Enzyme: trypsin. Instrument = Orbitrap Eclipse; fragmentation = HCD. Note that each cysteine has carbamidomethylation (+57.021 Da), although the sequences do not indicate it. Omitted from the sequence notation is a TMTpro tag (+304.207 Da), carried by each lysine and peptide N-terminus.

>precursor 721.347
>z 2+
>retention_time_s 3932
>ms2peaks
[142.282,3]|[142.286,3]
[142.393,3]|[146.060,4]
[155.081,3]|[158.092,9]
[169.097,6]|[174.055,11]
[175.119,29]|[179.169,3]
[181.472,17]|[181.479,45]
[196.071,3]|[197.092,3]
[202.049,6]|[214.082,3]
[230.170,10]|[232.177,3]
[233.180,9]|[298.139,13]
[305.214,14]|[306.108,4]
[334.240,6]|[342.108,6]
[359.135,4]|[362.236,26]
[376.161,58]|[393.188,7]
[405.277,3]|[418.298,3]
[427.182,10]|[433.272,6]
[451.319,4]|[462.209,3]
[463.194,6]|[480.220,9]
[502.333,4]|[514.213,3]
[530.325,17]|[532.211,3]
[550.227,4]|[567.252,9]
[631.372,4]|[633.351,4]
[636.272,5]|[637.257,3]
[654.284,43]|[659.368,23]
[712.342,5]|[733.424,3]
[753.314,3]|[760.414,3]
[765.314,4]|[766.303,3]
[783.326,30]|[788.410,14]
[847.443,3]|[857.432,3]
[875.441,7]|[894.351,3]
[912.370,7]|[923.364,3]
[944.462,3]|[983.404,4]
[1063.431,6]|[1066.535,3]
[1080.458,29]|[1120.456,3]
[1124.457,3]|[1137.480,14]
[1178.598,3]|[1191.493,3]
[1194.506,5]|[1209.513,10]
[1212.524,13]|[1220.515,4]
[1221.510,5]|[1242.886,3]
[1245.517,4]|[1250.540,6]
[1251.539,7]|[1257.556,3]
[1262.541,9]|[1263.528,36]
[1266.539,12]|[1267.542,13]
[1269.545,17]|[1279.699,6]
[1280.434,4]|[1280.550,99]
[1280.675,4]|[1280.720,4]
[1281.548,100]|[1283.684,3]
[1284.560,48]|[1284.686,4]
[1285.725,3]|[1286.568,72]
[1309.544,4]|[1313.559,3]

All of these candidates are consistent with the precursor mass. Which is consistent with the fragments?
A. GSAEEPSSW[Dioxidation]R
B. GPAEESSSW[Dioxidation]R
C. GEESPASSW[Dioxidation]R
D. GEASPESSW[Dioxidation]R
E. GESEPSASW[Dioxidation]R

Option B. b and y ions matched to peaks: 7 for A, 14 for B, 7 for C, 7 for D and 5 for E.

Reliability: 90%
Matched peaks: y1-NH3 at 158.09, y1 at 175.12, int PAE at 298.14, cleaved tag at 305.21, a1 at 334.24, b1 at 362.24, y2-NH3 at 376.16, y2 at 393.19, int PAEE at 427.18, y3-H2O at 462.21, y3-NH3 at 463.19, y3 at 480.22, a3 at 502.33, int PAEES at 514.21, b3 at 530.33, y4-NH3 at 550.23, y4 at 567.25, a4 at 631.37, y5-H2O at 636.27, y5-NH3 at 637.26, y5 at 654.28, b4 at 659.37, parent-H2O++ at 712.34, a5 at 760.41, y6-H2O at 765.31, y6-NH3 at 766.30, y6 at 783.33, b5 at 788.41, a6 at 847.44, b6-H2O at 857.43, b6 at 875.44, y7-H2O at 894.35, y7 at 912.37, b7-H2O at 944.46, y8 at 983.40, y9-NH3 at 1063.43, y9 at 1080.46